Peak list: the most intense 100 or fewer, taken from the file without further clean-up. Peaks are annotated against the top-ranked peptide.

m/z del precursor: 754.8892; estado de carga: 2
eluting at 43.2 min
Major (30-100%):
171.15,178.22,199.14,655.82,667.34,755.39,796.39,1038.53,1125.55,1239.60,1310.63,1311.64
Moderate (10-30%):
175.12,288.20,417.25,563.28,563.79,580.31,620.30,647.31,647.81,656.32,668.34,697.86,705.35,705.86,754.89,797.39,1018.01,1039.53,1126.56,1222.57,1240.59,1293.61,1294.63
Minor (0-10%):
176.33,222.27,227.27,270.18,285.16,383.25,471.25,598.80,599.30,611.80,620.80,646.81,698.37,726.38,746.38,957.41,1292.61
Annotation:
y1	175.12
y2	288.20
y3	417.25
y4	580.31
y5	667.34
y6	796.39
y7	1038.53
y8	1125.55
y8++	563.28
y9	1239.60
y9++	620.30
y10	1310.63
y10++	655.82
y11++	705.35
b2	199.14
b3	270.18
b5	471.25
y9-NH3	1222.57
y10-H2O	1292.61
y10-NH3	1293.61
y10-H2O++	646.81
y10-NH3++	647.31
a2	171.15
precursor-NH3++	746.38
precursor++	754.89
VAN internal	285.16
y8++ iso1	563.79
y9++ iso1	620.80
y10-NH3++ iso1	647.81
y10++ iso1	656.32
y5 iso1	668.34
y11++ iso1	705.86
precursor++ iso1	755.39
y6 iso1	797.39
y7 iso1	1039.53
y8 iso1	1126.56
y9 iso1	1240.59
y10 iso1	1311.64
First choice: VVANSK[+114.0429]ESYELR (99%)
Mods: a diglycine remnant of ubiquitin on K6
Elemental formula: C64H105N19O23
Explained intensity: 85%
Bond coverage: 11 of 11
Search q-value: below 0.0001
Protein: Large ribosomal subunit protein eL22 (RPL22, P35268)
Protein positions: 102-113
Observed mass: 1507.764 Da
Order not fixed by the main ion series: none

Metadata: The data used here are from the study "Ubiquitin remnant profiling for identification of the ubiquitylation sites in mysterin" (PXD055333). Organism(s): Homo sapiens. Recorded for this sample: strain: HEK293T; material: cells; genotype: mysterin RING finger mutant (H4014N) overexpression; extract: K-ε-GG ubiquitin remnant peptide enrichment. Digestion protease: trypsin. Measured on Orbitrap Fusion Lumos (HCD).